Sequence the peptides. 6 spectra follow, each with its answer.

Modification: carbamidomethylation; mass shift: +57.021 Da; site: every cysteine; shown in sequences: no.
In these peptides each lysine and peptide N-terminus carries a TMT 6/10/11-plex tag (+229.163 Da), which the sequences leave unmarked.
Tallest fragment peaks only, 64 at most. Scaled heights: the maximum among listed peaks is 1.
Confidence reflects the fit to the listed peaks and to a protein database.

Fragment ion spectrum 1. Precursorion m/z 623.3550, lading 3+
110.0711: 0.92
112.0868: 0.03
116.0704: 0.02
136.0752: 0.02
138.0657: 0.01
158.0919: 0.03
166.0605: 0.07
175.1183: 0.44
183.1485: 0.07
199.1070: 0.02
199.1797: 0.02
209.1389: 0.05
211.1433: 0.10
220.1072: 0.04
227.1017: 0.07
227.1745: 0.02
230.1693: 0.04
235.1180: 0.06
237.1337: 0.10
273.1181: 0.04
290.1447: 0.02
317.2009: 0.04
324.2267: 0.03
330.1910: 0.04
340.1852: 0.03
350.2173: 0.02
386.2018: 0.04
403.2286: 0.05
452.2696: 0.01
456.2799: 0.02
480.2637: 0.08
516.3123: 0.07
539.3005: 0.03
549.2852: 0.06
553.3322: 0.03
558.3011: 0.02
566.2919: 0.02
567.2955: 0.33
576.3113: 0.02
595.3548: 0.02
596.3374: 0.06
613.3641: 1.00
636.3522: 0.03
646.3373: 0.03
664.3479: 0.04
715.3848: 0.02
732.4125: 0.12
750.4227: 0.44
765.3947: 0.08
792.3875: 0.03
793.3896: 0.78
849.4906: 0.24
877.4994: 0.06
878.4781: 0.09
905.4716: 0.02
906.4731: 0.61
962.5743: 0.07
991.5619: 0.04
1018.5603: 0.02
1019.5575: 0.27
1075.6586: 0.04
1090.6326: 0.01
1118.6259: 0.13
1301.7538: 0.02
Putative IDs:
1) SYSPELIVHPLLDR 0.99
Modifications: only the fixed ones | Molecular formula: C83[13C]4H139N20[15N]O24 | Theoretical neutral mass: 1867.0406 Da | Precursor error: +1.4 ppm | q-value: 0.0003 | Species: Nematostella vectensis
What each peak is:
m/z 175.1183: y_1 +R
m/z 290.1447: y_2 +D
m/z 403.2286: y_3 +L
m/z 516.3123: y_4 +L
m/z 613.3641: y_5 +P
m/z 750.4227: y_6 +H
m/z 849.4906: y_7 +V
m/z 962.5743: y_8 +I
m/z 1075.6586: y_9 +L
m/z 1301.7538: y_11 +PE
m/z 317.2009: b_1 +S
m/z 480.2637: b_2 +Y
m/z 567.2955: b_3 +S
m/z 664.3479: b_4 +P
m/z 793.3896: b_5 +E
m/z 906.4731: b_6 +L
m/z 1019.5575: b_7 +I
m/z 1118.6259: b_8 +V
m/z 158.0919: y_1-NH3
m/z 273.1181: y_2-NH3
m/z 386.2018: y_3-NH3
m/z 595.3548: y_5-H2O
m/z 596.3374: y_5-NH3
m/z 732.4125: y_6-H2O
m/z 549.2852: b_3-H2O
m/z 646.3373: b_4-H2O
m/z 452.2696: a_2
m/z 539.3005: a_3
m/z 636.3522: a_4
m/z 765.3947: a_5
m/z 878.4781: a_6
m/z 991.5619: a_7
m/z 1090.6326: a_8
m/z 183.1485: PL-CO internal
m/z 199.1070: PE-CO internal
m/z 199.1797: LI-CO internal
m/z 209.1389: VH-CO internal
m/z 211.1433: PL internal
m/z 227.1017: PE internal
m/z 227.1745: LI internal
m/z 235.1180: HP internal
m/z 237.1337: VH internal
m/z 324.2267: PLL internal
m/z 340.1852: PEL internal
m/z 350.2173: IVH internal
m/z 110.0711: imm(H)
m/z 112.0868: imm(R-NH3)
m/z 136.0752: imm(Y)
m/z 230.1693: cleaved tag

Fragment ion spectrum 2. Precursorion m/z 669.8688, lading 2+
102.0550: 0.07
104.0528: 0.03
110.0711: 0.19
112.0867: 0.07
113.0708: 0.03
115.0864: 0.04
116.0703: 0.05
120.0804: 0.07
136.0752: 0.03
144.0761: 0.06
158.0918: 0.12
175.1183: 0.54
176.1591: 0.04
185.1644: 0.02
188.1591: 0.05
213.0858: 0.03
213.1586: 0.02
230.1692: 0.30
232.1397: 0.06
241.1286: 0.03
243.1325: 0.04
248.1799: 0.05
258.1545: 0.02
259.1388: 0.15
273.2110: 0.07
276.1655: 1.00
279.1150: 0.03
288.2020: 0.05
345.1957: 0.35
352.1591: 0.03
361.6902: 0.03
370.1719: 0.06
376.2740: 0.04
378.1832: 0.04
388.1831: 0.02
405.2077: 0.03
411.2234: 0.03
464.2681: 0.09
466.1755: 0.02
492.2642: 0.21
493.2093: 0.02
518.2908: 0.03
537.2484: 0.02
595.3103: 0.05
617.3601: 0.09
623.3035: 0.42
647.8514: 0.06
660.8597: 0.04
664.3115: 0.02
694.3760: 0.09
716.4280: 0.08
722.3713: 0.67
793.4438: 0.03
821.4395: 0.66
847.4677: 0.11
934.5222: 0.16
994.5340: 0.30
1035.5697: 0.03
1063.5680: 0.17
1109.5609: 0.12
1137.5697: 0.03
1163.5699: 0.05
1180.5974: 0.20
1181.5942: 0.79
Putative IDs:
1) DFMVVIETR 0.99
Modifications: only the fixed ones | Molecular formula: C57[13C]4H100N13[15N]O17S | Theoretical neutral mass: 1337.7216 Da | Precursor error: +1.1 ppm | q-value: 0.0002 | Species: Nematostella vectensis
What each peak is:
m/z 175.1183: y_1 +R
m/z 276.1655: y_2 +T
m/z 405.2077: y_3 +E
m/z 518.2908: y_4 +I
m/z 617.3601: y_5 +V
m/z 716.4280: y_6 +V
m/z 847.4677: y_7 +M
m/z 994.5340: y_8 +F
m/z 345.1957: b_1 +D
m/z 492.2642: b_2 +F
m/z 623.3035: b_3 +M
m/z 722.3713: b_4 +V
m/z 821.4395: b_5 +V
m/z 934.5222: b_6 +I
m/z 1063.5680: b_7 +E
m/z 158.0918: y_1-NH3
m/z 258.1545: y_2-H2O
m/z 259.1388: y_2-NH3
m/z 388.1831: y_3-NH3
m/z 464.2681: a_2
m/z 595.3103: a_3
m/z 694.3760: a_4
m/z 793.4438: a_5
m/z 1035.5697: a_7
m/z 660.8597: prec-H2O(2+)
m/z 185.1644: VI-CO internal
m/z 213.1586: VI internal
m/z 243.1325: IE internal
m/z 279.1150: FM internal
m/z 378.1832: FMV internal
m/z 102.0550: imm(E)
m/z 104.0528: imm(M)
m/z 112.0867: imm(R-NH3)
m/z 120.0804: imm(F)
m/z 230.1692: cleaved tag

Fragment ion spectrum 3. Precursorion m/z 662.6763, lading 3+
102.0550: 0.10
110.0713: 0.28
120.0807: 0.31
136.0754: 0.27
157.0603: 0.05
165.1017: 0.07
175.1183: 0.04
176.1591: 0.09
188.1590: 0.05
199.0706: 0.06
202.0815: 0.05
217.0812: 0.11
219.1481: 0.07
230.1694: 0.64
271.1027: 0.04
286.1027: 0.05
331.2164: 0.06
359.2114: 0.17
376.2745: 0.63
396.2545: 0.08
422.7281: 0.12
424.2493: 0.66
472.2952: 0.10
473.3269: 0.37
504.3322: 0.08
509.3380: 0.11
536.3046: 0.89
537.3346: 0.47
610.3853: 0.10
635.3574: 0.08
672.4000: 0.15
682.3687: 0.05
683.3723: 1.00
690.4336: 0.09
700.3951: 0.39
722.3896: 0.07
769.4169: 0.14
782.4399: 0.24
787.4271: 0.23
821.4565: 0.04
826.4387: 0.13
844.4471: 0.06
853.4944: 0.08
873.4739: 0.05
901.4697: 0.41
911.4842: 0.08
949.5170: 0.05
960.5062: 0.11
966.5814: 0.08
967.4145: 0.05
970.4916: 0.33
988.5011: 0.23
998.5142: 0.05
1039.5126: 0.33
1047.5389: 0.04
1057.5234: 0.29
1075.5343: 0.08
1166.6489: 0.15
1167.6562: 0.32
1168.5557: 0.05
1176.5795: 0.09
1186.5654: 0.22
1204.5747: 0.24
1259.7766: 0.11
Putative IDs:
1) GHIYSGGSSEVFCK 0.99
Modifications: only the fixed ones | Molecular formula: C82[13C]8H138N20[15N]2O26S | Theoretical neutral mass: 1985.0082 Da | Precursor error: -0.6 ppm | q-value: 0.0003 | Species: Nematostella vectensis
What each peak is:
m/z 376.2745: y_1 +K
m/z 536.3046: y_2 +C
m/z 683.3723: y_3 +F
m/z 782.4399: y_4 +V
m/z 911.4842: y_5 +E
m/z 998.5142: y_6 +S
m/z 424.2493: b_2 +GH
m/z 537.3346: b_3 +I
m/z 700.3951: b_4 +Y
m/z 787.4271: b_5 +S
m/z 844.4471: b_6 +G
m/z 422.7281: b_6(2+)
m/z 901.4697: b_7 +G
m/z 988.5011: b_8 +S
m/z 1075.5343: b_9 +S
m/z 1204.5747: b_10 +E
m/z 769.4169: b_5-H2O
m/z 826.4387: b_6-H2O
m/z 970.4916: b_8-H2O
m/z 1057.5234: b_9-H2O
m/z 1186.5654: b_10-H2O
m/z 396.2545: a_2
m/z 509.3380: a_3
m/z 672.4000: a_4
m/z 873.4739: a_7
m/z 960.5062: a_8
m/z 1047.5389: a_9
m/z 1176.5795: a_10
m/z 199.0706: SE-H2O internal
m/z 202.0815: SGG internal
m/z 217.0812: SE internal
m/z 102.0550: imm(E)
m/z 110.0713: imm(H)
m/z 120.0807: imm(F)
m/z 136.0754: imm(Y)
m/z 230.1694: cleaved tag

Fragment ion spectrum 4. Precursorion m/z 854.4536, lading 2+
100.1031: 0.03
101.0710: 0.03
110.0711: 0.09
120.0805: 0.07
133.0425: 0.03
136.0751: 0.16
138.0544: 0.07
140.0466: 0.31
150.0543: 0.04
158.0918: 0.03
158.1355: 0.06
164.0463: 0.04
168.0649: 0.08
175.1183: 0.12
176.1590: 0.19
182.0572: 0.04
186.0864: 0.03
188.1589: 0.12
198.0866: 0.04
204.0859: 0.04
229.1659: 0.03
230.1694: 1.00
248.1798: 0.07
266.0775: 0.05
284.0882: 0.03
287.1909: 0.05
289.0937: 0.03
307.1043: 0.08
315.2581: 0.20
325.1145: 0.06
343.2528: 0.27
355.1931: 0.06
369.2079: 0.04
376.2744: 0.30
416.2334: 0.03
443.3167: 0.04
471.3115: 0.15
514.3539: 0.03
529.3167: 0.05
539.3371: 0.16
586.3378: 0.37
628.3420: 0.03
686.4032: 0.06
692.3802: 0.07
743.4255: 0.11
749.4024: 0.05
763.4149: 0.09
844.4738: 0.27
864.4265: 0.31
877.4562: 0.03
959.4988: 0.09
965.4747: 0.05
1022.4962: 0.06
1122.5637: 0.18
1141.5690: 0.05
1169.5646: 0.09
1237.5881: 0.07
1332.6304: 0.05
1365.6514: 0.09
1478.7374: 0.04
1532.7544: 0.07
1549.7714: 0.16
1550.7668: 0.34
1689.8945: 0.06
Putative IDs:
1) IQDYDTGFYK 0.99
Modifications: only the fixed ones | Molecular formula: C74[13C]8H120N14[15N]2O23 | Theoretical neutral mass: 1706.8921 Da | Precursor error: +0.3 ppm | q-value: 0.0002 | Species: Nematostella vectensis
What each peak is:
m/z 376.2744: y_1 +K
m/z 539.3371: y_2 +Y
m/z 686.4032: y_3 +F
m/z 743.4255: y_4 +G
m/z 844.4738: y_5 +T
m/z 959.4988: y_6 +D
m/z 1122.5637: y_7 +Y
m/z 1237.5881: y_8 +D
m/z 1365.6514: y_9 +Q
m/z 343.2528: b_1 +I
m/z 471.3115: b_2 +Q
m/z 586.3378: b_3 +D
m/z 749.4024: b_4 +Y
m/z 864.4265: b_5 +D
m/z 965.4747: b_6 +T
m/z 1022.4962: b_7 +G
m/z 1169.5646: b_8 +F
m/z 1332.6304: b_9 +Y
m/z 315.2581: a_1
m/z 443.3167: a_2
m/z 1141.5690: a_8
m/z 101.0710: imm(Q)
m/z 120.0805: imm(F)
m/z 136.0751: imm(Y)
m/z 230.1694: cleaved tag

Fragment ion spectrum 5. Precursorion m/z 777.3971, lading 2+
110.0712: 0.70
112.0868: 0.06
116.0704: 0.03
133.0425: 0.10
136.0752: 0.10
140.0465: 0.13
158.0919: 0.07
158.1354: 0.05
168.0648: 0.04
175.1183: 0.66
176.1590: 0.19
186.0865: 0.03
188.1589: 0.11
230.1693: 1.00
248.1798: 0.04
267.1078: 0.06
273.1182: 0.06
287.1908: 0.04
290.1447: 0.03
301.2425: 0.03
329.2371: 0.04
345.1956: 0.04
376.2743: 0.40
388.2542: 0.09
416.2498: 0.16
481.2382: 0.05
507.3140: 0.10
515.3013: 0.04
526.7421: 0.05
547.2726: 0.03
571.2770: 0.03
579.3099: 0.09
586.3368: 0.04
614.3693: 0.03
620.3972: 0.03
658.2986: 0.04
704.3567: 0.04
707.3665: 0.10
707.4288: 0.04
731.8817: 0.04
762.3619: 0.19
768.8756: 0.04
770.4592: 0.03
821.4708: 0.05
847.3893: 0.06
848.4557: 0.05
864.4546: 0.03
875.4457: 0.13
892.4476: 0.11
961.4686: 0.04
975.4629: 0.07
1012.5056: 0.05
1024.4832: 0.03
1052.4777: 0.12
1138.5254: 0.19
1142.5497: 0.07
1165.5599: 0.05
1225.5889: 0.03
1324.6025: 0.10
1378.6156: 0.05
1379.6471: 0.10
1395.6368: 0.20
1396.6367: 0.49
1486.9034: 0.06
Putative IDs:
1) WYQGQCLVDR 0.90
Modifications: only the fixed ones | Molecular formula: C66[13C]4H105N18[15N]O19S | Theoretical neutral mass: 1552.7659 Da | Precursor error: +8.8 ppm | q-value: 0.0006 | Species: Nematostella vectensis
What each peak is:
m/z 175.1183: y_1 +R
m/z 290.1447: y_2 +D
m/z 975.4629: y_8
m/z 1138.5254: y_9 +Y
m/z 416.2498: b_1 +W
m/z 579.3099: b_2 +Y
m/z 707.3665: b_3 +Q
m/z 892.4476: b_5 +GQ
m/z 1052.4777: b_6 +C
m/z 1165.5599: b_7 +L
m/z 1379.6471: b_9 +VD
m/z 158.0919: y_1-NH3
m/z 273.1182: y_2-NH3
m/z 388.2542: a_1
m/z 864.4546: a_5
m/z 1024.4832: a_6
m/z 768.8756: prec-NH3(2+)
m/z 112.0868: imm(R-NH3)
m/z 133.0425: imm(C(cam))
m/z 136.0752: imm(Y)
m/z 230.1693: cleaved tag

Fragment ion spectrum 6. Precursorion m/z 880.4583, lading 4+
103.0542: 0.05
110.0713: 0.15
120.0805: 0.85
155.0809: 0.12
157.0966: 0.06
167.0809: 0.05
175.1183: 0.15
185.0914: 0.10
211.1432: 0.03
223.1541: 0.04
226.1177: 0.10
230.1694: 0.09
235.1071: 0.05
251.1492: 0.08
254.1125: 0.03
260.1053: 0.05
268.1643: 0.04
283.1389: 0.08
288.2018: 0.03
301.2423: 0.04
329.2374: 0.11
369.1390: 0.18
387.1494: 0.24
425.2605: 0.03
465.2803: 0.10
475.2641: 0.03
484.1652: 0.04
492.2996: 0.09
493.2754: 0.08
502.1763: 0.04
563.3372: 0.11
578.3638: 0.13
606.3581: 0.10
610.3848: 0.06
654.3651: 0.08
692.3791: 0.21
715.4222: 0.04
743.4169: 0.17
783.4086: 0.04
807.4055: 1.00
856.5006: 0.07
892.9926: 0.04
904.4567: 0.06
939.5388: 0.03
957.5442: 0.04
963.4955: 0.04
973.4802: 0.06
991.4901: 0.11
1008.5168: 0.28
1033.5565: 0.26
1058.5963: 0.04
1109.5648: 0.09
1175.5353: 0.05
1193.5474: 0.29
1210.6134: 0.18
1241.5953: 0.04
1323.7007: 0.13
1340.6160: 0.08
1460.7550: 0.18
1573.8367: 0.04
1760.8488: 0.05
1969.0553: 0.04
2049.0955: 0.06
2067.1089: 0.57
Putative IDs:
1) VYAEDPSSDFLPGAGPLLHLTTPQETQHIR 0.99
Modifications: only the fixed ones | Molecular formula: C155[13C]4H245N40[15N]O49 | Theoretical neutral mass: 3517.8044 Da | Precursor error: -0.1 ppm | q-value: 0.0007 | Species: Nematostella vectensis
What each peak is:
m/z 175.1183: y_1 +R
m/z 288.2018: y_2 +I
m/z 425.2605: y_3 +H
m/z 654.3651: y_5 +TQ
m/z 783.4086: y_6 +E
m/z 1008.5168: y_8 +PQ
m/z 1109.5648: y_9 +T
m/z 1210.6134: y_10 +T
m/z 1323.7007: y_11 +L
m/z 1460.7550: y_12 +H
m/z 1573.8367: y_13 +L
m/z 1969.0553: y_18
m/z 1033.5565: y_19(2+) +P
m/z 329.2374: b_1 +V
m/z 492.2996: b_2 +Y
m/z 563.3372: b_3 +A
m/z 692.3791: b_4 +E
m/z 807.4055: b_5 +D
m/z 904.4567: b_6 +P
m/z 991.4901: b_7 +S
m/z 1193.5474: b_9 +SD
m/z 1340.6160: b_10 +F
m/z 2049.0955: y_19-NH3
m/z 973.4802: b_7-H2O
m/z 1175.5353: b_9-H2O
m/z 301.2423: a_1
m/z 963.4955: a_7
m/z 155.0809: PG internal
m/z 157.0966: PS-CO internal
m/z 167.0809: PS-H2O internal
m/z 185.0914: PS internal
m/z 211.1432: LP internal
m/z 223.1541: LH-CO internal
m/z 226.1177: PQ internal
m/z 235.1071: YA internal
m/z 251.1492: LH internal
m/z 268.1643: LPG internal
m/z 283.1389: PGAG internal
m/z 387.1494: DPSS internal
m/z 465.2803: LHLT internal
m/z 493.2754: PGAGPL internal
m/z 110.0713: imm(H)
m/z 120.0805: imm(F)
m/z 230.1694: cleaved tag

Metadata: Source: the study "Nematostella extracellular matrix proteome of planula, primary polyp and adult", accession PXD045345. The sample is from Nematostella vectensis. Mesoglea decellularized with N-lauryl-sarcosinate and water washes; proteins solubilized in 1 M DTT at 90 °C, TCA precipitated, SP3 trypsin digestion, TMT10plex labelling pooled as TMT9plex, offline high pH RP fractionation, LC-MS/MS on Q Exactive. Cleavage enzyme: trypsin. The spectra were recorded on Q Exactive.